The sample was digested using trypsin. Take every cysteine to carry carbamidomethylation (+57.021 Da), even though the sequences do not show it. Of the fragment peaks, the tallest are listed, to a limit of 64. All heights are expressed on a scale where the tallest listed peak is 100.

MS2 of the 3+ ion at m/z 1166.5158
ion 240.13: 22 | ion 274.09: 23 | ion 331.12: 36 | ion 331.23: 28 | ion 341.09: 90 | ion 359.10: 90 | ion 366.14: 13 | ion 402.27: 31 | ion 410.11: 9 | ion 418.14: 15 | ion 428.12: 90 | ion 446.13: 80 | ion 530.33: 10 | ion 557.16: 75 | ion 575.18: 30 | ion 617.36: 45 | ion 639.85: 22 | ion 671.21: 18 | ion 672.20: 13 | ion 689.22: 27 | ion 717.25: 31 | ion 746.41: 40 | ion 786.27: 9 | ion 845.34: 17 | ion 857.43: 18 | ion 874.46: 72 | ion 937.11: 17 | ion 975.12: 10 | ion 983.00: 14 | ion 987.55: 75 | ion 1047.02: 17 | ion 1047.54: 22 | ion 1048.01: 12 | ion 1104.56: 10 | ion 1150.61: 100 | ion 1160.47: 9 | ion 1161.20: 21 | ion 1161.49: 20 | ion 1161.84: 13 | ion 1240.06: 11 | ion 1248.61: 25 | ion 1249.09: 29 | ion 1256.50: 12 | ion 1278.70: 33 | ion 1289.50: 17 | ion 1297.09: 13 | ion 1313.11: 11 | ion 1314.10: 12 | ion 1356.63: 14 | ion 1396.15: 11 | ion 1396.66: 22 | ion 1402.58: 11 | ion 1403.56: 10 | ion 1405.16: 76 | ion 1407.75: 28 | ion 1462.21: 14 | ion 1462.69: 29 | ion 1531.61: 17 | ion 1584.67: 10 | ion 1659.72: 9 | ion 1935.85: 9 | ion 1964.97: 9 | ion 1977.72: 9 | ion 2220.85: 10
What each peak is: 331.12 int(SEN); 331.23 y3; 341.09 b3-H2O; 359.10 b3; 402.27 y4; 418.14 a4; 428.12 b4-H2O; 446.13 b4; 530.33 y5; 557.16 b5-H2O; 575.18 b5; 617.36 y6; 639.85 y11^2+; 671.21 b6-H2O; 672.20 b6-NH3; 689.22 b6; 717.25 int(PSECQD); 746.41 y7; 786.27 b7; 857.43 y8-NH3; 874.46 y8; 983.00 y17^2+; 987.55 y9; 1104.56 y19^2+; 1150.61 y10; 1248.61 y21^2+; 1278.70 y11; 1313.11 y22^2+; 1356.63 y23^2+; 1396.15 y24-H2O^2+; 1396.66 y24-NH3^2+; 1405.16 y24^2+; 1407.75 y12; 1964.97 y17; 1977.72 b17
Rank 1: CSQ(-nh3)SENPSECQDKGEEELEKYIQESQALAK
Conf.: 0.75
Precursor neutral mass: 3496.526 Da